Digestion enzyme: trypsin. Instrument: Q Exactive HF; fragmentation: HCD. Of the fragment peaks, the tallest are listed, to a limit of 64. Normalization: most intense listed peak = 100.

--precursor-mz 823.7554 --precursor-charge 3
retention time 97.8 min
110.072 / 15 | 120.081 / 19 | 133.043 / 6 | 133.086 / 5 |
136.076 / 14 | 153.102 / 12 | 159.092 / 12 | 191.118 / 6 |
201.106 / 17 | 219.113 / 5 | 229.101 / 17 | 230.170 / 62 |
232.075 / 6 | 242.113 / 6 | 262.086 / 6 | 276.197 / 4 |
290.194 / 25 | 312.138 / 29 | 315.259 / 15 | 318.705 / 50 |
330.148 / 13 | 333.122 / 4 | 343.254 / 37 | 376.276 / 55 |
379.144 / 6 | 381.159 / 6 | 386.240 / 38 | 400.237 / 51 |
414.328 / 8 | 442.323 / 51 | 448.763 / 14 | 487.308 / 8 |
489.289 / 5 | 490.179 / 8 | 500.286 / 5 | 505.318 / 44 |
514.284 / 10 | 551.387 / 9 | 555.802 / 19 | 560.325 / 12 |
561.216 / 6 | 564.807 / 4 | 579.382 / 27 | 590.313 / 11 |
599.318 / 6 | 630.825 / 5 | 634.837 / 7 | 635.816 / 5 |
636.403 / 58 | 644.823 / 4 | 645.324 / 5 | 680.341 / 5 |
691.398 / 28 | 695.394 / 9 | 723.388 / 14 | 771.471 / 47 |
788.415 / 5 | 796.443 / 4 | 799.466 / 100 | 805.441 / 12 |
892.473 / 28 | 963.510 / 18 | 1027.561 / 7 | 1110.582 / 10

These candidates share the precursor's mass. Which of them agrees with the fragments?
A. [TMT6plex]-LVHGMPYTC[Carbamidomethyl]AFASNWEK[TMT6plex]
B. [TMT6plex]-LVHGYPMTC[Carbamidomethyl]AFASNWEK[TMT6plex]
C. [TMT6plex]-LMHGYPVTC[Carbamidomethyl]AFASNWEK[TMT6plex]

The answer is B. Matched b and y ion counts: 19 for A, 21 for B and 14 for C.

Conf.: 99%
Interpreted peaks: {"110.072": "H immonium", "120.081": "F immonium", "133.043": "C(cam) immonium", "136.076": "Y immonium", "159.092": "W immonium", "191.118": "int AF-CO", "201.106": "int PM-CO", "219.113": "int AF", "229.101": "int PM", "230.170": "whole tag", "232.075": "int C[Carbamidomethyl]A", "262.086": "int TC[Carbamidomethyl]", "290.194": "b3(2+)", "312.138": "int PMT-H2O", "315.259": "a1", "318.705": "b4(2+)", "330.148": "int PMT", "333.122": "int TC[Carbamidomethyl]A", "343.254": "b1", "376.276": "y1", "379.144": "int C[Carbamidomethyl]AF", "400.237": "b5(2+)", "414.328": "a2", "442.323": "b2", "448.763": "b6(2+)", "487.308": "y2-H2O", "490.179": "int PMTC[Carbamidomethyl]", "505.318": "y2", "514.284": "b7(2+)", "551.387": "a3", "561.216": "int PMTC[Carbamidomethyl]A", "564.807": "b8(2+)", "579.382": "b3", "635.816": "b9-H2O(2+)", "636.403": "b4", "644.823": "b9(2+)", "645.324": "b9(2+) M+1", "680.341": "b10(2+)", "691.398": "y3", "771.471": "a5", "788.415": "y4-NH3", "799.466": "b5", "805.441": "y4", "892.473": "y5", "963.510": "y6", "1027.561": "b7", "1110.582": "y7"}